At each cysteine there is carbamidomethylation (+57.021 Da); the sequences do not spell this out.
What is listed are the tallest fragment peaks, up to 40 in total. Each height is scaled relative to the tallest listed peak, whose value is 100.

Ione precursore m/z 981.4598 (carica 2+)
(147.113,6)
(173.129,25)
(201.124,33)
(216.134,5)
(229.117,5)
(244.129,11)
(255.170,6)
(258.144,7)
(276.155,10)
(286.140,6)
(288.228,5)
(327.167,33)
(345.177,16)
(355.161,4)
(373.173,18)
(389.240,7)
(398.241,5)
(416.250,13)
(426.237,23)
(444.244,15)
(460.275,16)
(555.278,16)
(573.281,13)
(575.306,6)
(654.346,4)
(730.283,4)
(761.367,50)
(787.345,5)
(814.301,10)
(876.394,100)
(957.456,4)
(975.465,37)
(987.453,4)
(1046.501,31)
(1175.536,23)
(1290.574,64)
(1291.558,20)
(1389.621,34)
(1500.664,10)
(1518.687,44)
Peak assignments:
- 876.39: y8
- 1290.57: y12
- 761.37: y7
- 1518.69: y14
- 975.47: y9
- 1389.62: y13
- 327.17: b4-H2O
- 201.12: b2
- 1046.50: y10
- 173.13: a2
- 1175.54: y11
- 426.24: b5-H2O
- 373.17: int(SGVE)
- 345.18: b4
- 555.28: b6-H2O
- 460.28: y4
- 444.24: b5
- 416.25: a5
- 573.28: b6
- 244.13: int(SGV)
- 276.16: y2
- 1500.66: y14-H2O
- 389.24: y3
- 258.14: y2-H2O
- 575.31: y5
- 286.14: int(GVE)
- 147.11: y1
- 229.12: int(VE)
- 654.35: b7-H2O
- 957.46: y9-H2O
- 987.45: b10
Suggested sequence: SLSGVEVDEAVDGEDALEK
Probability correct: 99%
Monoisotopic mass: 1960.9113 Da
Share of listed intensity explained: 91%
Bond coverage: 15 of 18
From protein: Sigma-54 dependent DNA-binding reponse regulator (MXAN_3811, Q1D5T0)
Measured neutral mass: 1960.905 Da

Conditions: Species: Myxococcus xanthus DK 1622. Recorded for this sample: strain: DK1622 derivative. Peptides were produced with trypsin as the protease. Instrument used: Q Exactive.